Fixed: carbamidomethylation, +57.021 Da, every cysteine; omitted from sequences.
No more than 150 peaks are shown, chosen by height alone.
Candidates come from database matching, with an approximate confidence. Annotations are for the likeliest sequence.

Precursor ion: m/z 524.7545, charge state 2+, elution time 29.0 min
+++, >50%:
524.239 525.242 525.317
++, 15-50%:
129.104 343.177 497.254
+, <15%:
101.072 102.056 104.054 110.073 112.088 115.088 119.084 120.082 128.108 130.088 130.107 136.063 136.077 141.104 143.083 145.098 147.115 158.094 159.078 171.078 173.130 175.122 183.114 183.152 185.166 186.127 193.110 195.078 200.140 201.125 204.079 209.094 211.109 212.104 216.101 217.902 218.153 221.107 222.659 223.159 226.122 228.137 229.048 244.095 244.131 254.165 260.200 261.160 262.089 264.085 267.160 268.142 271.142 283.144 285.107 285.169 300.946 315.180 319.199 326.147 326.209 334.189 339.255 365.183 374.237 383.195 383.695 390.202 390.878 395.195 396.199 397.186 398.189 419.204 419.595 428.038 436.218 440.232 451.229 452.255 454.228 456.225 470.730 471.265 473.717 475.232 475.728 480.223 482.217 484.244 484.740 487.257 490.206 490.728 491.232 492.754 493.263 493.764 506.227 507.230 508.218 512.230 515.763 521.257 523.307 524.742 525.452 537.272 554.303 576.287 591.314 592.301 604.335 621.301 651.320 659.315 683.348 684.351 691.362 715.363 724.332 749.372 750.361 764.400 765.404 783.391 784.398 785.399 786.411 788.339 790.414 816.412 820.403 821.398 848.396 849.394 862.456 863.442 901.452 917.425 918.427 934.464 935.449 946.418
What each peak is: 102.056 is imm. E; 104.054 is imm. M; 110.073 is imm. H; 120.082 is imm. F; 129.104 is y1-H2O; 130.088 is y1-NH3; 130.107 is y1-H2O 13C; 147.115 is y1; 244.131 is y2-NH3; 261.160 is y2; 285.107 is b2; 334.189 is b3-CH4SO; 390.202 is y3; 398.189 is b3; 451.229 is y7²⁺; 492.754 is precursor-CH4SO²⁺; 512.230 is b4; 537.272 is y4; 651.320 is y5; 659.315 is b5; 764.400 is y6; 765.404 is y6 13C; 788.339 is b6; 901.452 is y7
Match: M[+15.9949]HLNFENK
Confidence in the match: 0.99
Chemical formula: C45H69N13O14S | Error: +13.0 ppm | Explained intensity: 14% | Protein match: Enoyl-[acyl-carrier-protein] reductase [NADH] (fabI, A0A1D2KV25) | Species: Brochothrix thermosphacta | Precursor neutral mass: 1047.494 Da | Residues the ladder does not order: none

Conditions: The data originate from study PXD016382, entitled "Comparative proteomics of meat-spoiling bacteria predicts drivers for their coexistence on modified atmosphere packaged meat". Experimental condition: material: bacterial cells; medium: meat simulation medium; time: exponential growth phase. Peptides were generated by digestion with trypsin. MS2 spectra: HCD, acquired on Q Exactive HF-X.